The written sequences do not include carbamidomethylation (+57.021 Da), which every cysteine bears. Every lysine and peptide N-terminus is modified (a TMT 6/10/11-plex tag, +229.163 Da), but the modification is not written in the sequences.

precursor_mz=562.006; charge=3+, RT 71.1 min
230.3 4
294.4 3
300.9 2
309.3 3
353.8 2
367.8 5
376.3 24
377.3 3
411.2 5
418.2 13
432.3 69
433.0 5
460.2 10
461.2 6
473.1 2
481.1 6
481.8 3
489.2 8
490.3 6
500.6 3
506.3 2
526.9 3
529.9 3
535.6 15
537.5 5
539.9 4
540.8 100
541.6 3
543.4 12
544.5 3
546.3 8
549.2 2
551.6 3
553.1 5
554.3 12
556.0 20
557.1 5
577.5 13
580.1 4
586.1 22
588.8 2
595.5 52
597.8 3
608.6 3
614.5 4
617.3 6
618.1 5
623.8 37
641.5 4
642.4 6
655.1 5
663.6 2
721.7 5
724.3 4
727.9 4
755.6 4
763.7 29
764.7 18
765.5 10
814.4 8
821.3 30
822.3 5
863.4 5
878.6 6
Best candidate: KFEPFSNK
Estimated confidence: very high, 99%
Formula: C71[13C]12H129N14[15N]3O19; Intensity explained: 26%; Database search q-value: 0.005; From protein: Calreticulin (Calr, P14211); Organism: Mus musculus; Neutral mass: 1682.996 Da; Termini: one end was not made by the enzyme; Residues whose order the peaks leave open: K1-E3, S6-N7
Assigned peaks: y1 at 376.3; y1 13C at 377.3; b3++ at 432.3; b5++ at 554.3; precursor-H2O+++ at 556.0; y3 at 577.5; y4 at 724.3; y5 at 821.3; y5 13C at 822.3

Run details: Taxonomy: Mus musculus. Digestion was done with trypsin. Frag. method: CID. Expect fragment mass errors of up to 0.5 m/z.